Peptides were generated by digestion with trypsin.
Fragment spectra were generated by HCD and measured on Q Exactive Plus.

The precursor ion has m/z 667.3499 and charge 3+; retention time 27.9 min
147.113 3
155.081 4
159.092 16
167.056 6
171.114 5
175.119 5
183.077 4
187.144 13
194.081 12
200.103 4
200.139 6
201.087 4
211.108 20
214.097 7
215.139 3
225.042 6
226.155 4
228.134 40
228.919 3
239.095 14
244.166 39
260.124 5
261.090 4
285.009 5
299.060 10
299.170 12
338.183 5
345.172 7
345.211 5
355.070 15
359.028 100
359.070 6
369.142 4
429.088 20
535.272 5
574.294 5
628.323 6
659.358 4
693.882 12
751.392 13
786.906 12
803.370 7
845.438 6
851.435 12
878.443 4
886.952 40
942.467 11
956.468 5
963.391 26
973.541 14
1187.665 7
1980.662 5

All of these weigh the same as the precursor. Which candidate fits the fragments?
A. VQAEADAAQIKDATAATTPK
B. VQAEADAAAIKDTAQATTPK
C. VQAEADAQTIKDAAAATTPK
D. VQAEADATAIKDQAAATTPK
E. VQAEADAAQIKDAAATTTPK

VQAEADAQTIKDAAAATTPK (C). b and y ions matched in the spectrum: 10 for A, 10 for B, 13 for C, 10 for D and 10 for E.

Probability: 99%
Fragment assignments: 147.113: y(1); 183.077: internal-AE-H2O; 187.144: internal-TI-CO; 200.103: internal-QA; 200.139: a(2); 201.087: internal-AE; 211.108: b(2)-NH3; 215.139: internal-TI; 226.155: y(2)-H2O; 228.134: b(2); 244.166: y(2); 299.170: b(3); 345.211: y(3); 693.882: y(14)(2+); 751.392: y(15)(2+); 786.906: y(16)(2+); 845.438: y(9); 851.435: y(17)(2+); 878.443: y(18)-NH3(2+); 886.952: y(18)(2+); 942.467: y(19)-NH3(2+); 973.541: y(10); 1187.665: y(12)